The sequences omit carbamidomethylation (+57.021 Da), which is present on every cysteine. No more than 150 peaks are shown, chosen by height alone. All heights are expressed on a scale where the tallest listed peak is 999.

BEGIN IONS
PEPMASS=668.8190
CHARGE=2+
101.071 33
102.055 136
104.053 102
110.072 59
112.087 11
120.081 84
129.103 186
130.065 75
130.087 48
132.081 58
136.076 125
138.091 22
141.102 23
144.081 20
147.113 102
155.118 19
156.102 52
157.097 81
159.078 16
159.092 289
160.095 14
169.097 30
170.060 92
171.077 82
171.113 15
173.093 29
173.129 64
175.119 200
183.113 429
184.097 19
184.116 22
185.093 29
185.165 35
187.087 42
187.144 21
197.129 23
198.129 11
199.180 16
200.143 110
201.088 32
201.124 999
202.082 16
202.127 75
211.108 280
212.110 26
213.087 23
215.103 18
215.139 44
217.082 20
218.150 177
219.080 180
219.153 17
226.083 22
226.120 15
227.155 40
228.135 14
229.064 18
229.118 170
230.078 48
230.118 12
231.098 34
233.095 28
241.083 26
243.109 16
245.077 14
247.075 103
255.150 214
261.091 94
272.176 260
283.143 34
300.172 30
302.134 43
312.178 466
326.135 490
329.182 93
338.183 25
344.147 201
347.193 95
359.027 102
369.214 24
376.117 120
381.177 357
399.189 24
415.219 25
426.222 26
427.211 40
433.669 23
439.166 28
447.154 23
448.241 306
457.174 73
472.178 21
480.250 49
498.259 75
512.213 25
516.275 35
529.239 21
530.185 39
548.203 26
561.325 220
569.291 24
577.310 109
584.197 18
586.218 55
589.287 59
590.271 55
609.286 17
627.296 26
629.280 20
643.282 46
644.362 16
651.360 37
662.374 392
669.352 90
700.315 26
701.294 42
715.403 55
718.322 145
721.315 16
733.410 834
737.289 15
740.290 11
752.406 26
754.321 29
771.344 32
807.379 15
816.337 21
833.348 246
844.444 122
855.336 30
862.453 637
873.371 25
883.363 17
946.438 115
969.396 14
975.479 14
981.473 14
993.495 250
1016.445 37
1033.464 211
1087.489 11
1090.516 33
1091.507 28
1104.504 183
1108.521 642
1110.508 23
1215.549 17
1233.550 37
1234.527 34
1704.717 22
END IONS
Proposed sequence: EVDMEATLTEAK
Probability correct: 99%
Competing matches: none
Monoisotopic mass: 1335.6228 Da
Intensity explained: 55%
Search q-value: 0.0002
Protein: Inactive metacaspase-4 (MCA4, Q8T8E5)
Residues: 50-61
Protein's organism: Trypanosoma brucei
Measured neutral mass: 1335.623 Da
Fragment ions: 102.055 a1, 104.053 immonium M, 129.103 y1-H2O, 130.087 y1-NH3, 147.113 y1, 173.093 int. AT, 187.144 int. TL-CO, 197.129 int. TL-H2O, 201.088 int. EA, 201.124 a2, 202.127 a2 iso1, 211.108 b2-H2O, 212.110 b2-H2O iso1, 213.087 int. TE-H2O, 215.103 int. VD, 215.139 int. TL, 218.150 y2, 219.080 int. DM-CO, 219.153 y2 iso1, 229.118 b2, 231.098 int. TE, 233.095 int. ME-CO, 247.075 int. DM, 261.091 int. ME, 302.134 int. EAT, 326.135 b3-H2O, 329.182 y3-H2O, 344.147 b3, 347.193 y3, 376.117 int. DME, 415.219 int. EATL, 447.154 int. DMEA, 448.241 y4, 457.174 b4-H2O, 561.325 y5, 586.218 b5-H2O, 644.362 y6-H2O, 662.374 y6, 715.403 y7-H2O, 733.410 y7, 844.444 y8-H2O, 862.453 y8, 975.479 y9-H2O, 993.495 y9, 1090.516 y10-H2O, 1108.521 y10

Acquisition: The sample was obtained from Trypanosoma brucei. The sample: material: cells; time: bloodstream form. The protease used was trypsin. Measured on Q Exactive. Fragment m/z values are singly charged equivalents where a charge could be assigned, and as recorded otherwise.